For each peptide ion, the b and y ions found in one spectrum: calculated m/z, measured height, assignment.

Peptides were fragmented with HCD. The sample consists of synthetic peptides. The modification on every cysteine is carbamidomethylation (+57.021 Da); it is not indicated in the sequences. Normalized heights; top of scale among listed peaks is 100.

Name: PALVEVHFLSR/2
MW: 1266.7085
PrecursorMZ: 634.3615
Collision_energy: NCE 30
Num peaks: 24
169.097 66 b2
175.119 7 y1
262.151 9 y2
282.181 69 b3
330.185 4 y5^2+
375.235 8 y3
379.719 3 y6^2+
381.250 13 b4
444.240 7 y7^2+
493.775 14 y8^2+
510.292 18 b5
522.303 23 y4
550.317 31 y9^2+
585.835 19 y10^2+
609.361 8 b6
659.362 56 y5
746.420 6 b7
758.431 44 y6
887.473 100 y7
893.488 1 b8
986.542 73 y8
1006.572 1 b9
1099.626 37 y9
1170.663 22 y10

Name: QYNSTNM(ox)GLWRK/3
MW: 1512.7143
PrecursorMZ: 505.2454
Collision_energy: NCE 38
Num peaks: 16
147.113 51 y1
292.129 6 b2
303.214 24 y2
330.203 11 y5^2+
403.721 14 y6^2+
460.742 19 y7^2+
489.293 79 y3
511.266 12 y8^2+
554.782 12 y9^2+
602.377 21 y4
611.803 6 y10^2+
659.399 100 y5
806.434 19 y6
920.477 13 y7
1021.525 6 y8
1108.557 4 y9

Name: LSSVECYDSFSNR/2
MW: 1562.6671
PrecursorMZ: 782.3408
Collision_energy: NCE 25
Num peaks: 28
175.119 5 y1
201.123 16 b2
288.155 11 b3
289.162 8 y2
363.164 1 y6^2+
376.194 27 y3
387.224 10 b4
516.266 11 b5
523.262 14 y4
524.711 6 y8^2+
589.233 12 y9^2+
610.294 31 y5
638.767 7 y10^2+
676.297 5 b6
682.283 20 y11^2+
725.321 45 y6
725.799 12 y12^2+
839.360 3 b7
888.385 49 y7
954.387 6 b8
1041.419 1 b9
1048.415 87 y8
1177.458 100 y9
1188.488 1 b10
1276.526 16 y10
1363.558 19 y11
1389.563 1 b12
1450.590 6 y12

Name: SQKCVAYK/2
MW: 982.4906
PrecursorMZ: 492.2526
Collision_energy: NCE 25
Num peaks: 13
147.113 55 y1
216.098 61 b2
310.176 23 y2
344.193 6 b3
381.213 9 y3
384.707 22 y6^2+
480.282 7 y4
504.223 6 b4
603.292 5 b5
640.312 54 y5
674.329 15 b6
768.407 100 y6
837.392 15 b7